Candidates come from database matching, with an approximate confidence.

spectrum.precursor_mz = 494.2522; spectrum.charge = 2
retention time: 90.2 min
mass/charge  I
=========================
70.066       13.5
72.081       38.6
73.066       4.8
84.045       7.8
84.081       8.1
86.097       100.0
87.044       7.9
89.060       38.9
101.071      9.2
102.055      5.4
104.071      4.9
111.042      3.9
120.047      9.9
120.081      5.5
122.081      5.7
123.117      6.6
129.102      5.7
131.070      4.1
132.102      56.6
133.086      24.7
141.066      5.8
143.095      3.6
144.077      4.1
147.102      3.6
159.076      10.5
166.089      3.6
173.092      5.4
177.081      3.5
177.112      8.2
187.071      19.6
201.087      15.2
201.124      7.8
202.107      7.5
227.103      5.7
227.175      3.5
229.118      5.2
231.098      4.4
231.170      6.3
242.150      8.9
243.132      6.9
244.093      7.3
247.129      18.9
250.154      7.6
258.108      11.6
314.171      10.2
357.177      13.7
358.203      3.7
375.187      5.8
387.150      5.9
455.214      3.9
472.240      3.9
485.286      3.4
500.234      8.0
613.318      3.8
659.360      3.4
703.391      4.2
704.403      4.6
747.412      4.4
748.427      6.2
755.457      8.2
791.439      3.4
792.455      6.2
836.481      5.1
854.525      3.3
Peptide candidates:
  GEAELLQDL (prob. 99%)
Mods: none; Elemental formula: C42H70N10O17; Calculated monoisotopic mass: 986.4920 Da; Error: -2.2 ppm; Bond coverage: 7 of 8; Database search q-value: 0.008; Protein: Dual adapter for phosphotyrosine and 3-phosphotyrosine and 3-phosphoinositide (DAPP1, Q9UN19); Location: 25-33; Precursor neutral mass: 986.490 Da
Annotation:
mz,ion
86.10,immonium L/I
132.10,y1+
187.07,b2+
247.13,y2+
357.18,y3-H2O+
258.11,b3+
159.08,a2+
314.17,int(AEL)
101.07,immonium Q
500.23,b5+
84.05,immonium E-H2O
387.15,b4+
375.19,y3+
102.06,immonium E
229.12,y2-H2O+
472.24,a5+
613.32,b6+

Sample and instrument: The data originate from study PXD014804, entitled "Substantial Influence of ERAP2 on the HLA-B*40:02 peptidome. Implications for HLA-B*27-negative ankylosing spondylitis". In terms of species, the sample is from Homo sapiens. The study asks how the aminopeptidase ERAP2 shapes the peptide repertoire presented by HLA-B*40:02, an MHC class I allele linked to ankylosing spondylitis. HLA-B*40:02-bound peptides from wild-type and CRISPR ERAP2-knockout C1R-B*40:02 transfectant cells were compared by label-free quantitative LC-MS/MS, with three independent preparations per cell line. Recorded for this sample: strain: HMy2.C1R transfected with HLA-B*40:02; material: B lymphoblastoid cells; extract: HLA class I-bound peptides (W6/32 immunoaffinity, acid elution). The peptides were analyzed without enzymatic digestion. MS2 spectra: HCD, acquired on Q Exactive.